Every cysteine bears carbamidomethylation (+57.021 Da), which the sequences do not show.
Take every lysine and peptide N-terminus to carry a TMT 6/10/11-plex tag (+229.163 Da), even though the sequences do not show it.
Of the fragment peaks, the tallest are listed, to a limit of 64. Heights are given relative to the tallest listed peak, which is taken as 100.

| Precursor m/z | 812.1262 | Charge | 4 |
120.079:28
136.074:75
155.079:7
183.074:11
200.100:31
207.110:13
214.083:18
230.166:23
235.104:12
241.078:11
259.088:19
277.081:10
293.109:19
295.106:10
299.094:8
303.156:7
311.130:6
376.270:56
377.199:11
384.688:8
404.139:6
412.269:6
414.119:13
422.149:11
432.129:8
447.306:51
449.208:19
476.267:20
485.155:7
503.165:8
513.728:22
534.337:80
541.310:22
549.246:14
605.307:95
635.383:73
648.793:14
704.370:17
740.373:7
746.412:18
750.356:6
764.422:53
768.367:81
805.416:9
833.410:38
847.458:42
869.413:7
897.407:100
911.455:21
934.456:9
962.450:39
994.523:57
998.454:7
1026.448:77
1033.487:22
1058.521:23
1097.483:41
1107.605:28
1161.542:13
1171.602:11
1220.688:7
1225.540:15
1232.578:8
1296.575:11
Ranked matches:
1) M[+15.9949]VEYEEAQAYADDNSLLFM[+15.9949]ETSAK: confident, 99%
Modifications: oxidation on M1 and oxidation on M19
Calculated mass: 3244.5198 Da
Bonds covered: 17 of 23
Protein match: Ras-related protein Rab-5B (Rab5b, P61021)
Position in protein: 142-165
Neutral mass: 3244.476 Da
Order not fixed by the main ion series: Y10-L16
Assigned peaks: 376.27 [y1] | 447.31 [y2] | 534.34 [y3] | 635.38 [y4] | 764.42 [y5] | 911.46 [y6] | 1058.52 [y7] | 1171.60 [y8] | 377.20 [b1] | 476.27 [b2] | 605.31 [b3] | 768.37 [b4] | 897.41 [b5] | 1026.45 [b6] | 1097.48 [b7] | 1225.54 [b8] | 1296.58 [b9] | 746.41 [y5-H2O] | 847.46 [y6-CH4SO] | 994.52 [y7-CH4SO] | 1107.61 [y8-CH4SO] | 1220.69 [y9-CH4SO] | 412.27 [b2-CH4SO] | 541.31 [b3-CH4SO] | 704.37 [b4-CH4SO] | 750.36 [b4-H2O] | 833.41 [b5-CH4SO] | 962.45 [b6-CH4SO] | 1033.49 [b7-CH4SO] | 1161.54 [b8-CH4SO] | 1232.58 [b9-CH4SO] | 740.37 [a4] | 869.41 [a5] | 998.45 [a6] | 200.10 [internal-AQ] | 207.11 [internal-AY-CO] | 235.10 [internal-AY] | 241.08 [internal-EE-H2O] | 259.09 [internal-EE] | 277.08 [internal-M[+15.9949]E] | 293.11 [internal-EY] | 295.11 [internal-FM[+15.9949]] | 404.14 [internal-EYE-H2O] | 422.15 [internal-EYE] | 432.13 [internal-DDNS] | 120.08 [immonium F] | 136.07 [immonium Y] | 230.17 [whole tag]

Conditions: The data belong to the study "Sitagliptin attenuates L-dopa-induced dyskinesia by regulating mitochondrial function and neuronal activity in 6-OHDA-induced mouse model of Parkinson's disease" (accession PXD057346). The sample was obtained from Mus musculus. The digestion used trypsin. Acquisition: HCD on Orbitrap Exploris 240.